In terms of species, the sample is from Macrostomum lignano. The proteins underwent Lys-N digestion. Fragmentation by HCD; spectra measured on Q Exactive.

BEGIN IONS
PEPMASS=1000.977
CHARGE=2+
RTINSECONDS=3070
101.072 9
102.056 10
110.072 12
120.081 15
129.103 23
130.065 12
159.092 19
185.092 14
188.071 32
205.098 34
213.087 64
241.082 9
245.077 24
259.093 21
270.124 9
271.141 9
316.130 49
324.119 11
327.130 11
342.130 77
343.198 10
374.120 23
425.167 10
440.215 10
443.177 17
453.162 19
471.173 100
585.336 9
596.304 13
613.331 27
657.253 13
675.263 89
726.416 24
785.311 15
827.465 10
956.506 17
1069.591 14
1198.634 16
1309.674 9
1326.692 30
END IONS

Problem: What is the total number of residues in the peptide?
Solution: The peptide is 17 residues long.

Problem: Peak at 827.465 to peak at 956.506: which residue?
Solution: gap=129.041; residue=glutamate (E); residue mass=129.043

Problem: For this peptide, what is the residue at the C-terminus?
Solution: Tryptophan (W).

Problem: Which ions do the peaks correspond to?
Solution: y1 +W = 205.10, y5 = 675.26, b3 +KDV = 343.20, b6 +NGV = 613.33, b7 +L = 726.42, b8 +T = 827.47, b9 +E = 956.51, b10 +L = 1069.59, b11 +E = 1198.63, b12 +Q = 1326.69, y2-H2O = 316.13, y5-H2O = 657.25, y6-H2O = 785.31, b4-NH3 = 440.22, b6-NH3 = 596.30, b12-NH3 = 1309.67, a6 = 585.34, internal PD-CO = 185.09, internal PD = 213.09, internal EE-H2O = 241.08, internal DE = 245.08, internal EE = 259.09, internal VNG = 271.14, internal PDE-H2O = 324.12, internal PDE = 342.13, internal DEE = 374.12, internal PDEE = 471.17, imm(Q) = 101.07, imm(E) = 102.06, imm(W) = 159.09

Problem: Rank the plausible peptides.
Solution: KDVNGVLTELEQPDEEW
Estimated probability: 99%

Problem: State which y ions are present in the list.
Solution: y1 and y5.

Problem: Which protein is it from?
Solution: Methylmalonyl-CoA epimerase, mitochondrial (BOX15_Mlig004497g1, A0A267EKD3), residues 167 to 183.

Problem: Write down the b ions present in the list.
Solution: b3, b6, b7, b8, b9, b10, b11 and b12.

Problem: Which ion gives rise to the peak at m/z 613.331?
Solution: m/z 613.331 is identified as b6, representing the first 6 residues (KDVNGV), charge 1+.